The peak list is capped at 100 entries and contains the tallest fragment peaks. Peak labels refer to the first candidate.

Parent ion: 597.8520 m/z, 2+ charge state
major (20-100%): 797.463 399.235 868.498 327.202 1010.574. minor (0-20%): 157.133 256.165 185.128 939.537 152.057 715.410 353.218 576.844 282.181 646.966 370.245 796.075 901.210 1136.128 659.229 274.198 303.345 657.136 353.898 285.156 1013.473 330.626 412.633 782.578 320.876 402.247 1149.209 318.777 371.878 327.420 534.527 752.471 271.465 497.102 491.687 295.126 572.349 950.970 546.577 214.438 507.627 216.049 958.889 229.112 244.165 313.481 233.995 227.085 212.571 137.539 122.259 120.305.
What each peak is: y3 +VQR at 402.247; y5 +AV at 572.349; y7 +PQ at 797.463; y7^2 at 399.235; y8 +A at 868.498; y9 +A at 939.537; y10 +A at 1010.574; b2 +AL at 185.128; b3 +A at 256.165; b4 +A at 327.202; a2 at 157.133
Peptide call: ALAAAPQAVVQR
Estimated probability: 99%
Modified residues: none; Calculated monoisotopic mass: 1193.6881 Da; Precursor mass error: +1.2 ppm; Intensity explained: 40%; Protein match: Uncharacterized protein (CHLRE_12g506400v5, A0A2K3D2W9); Residues: 479-490; Observed mass: 1193.689 Da

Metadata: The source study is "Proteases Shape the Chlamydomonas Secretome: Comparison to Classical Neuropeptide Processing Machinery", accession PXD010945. The biological material was derived from Chlamydomonas reinhardtii. Conditions of this sample: material: soluble secretome of mating gametes; extract: SDS-PAGE gel slice, tryptic digest. Protein cleavage by trypsin. Acquisition instrument: Orbitrap Fusion.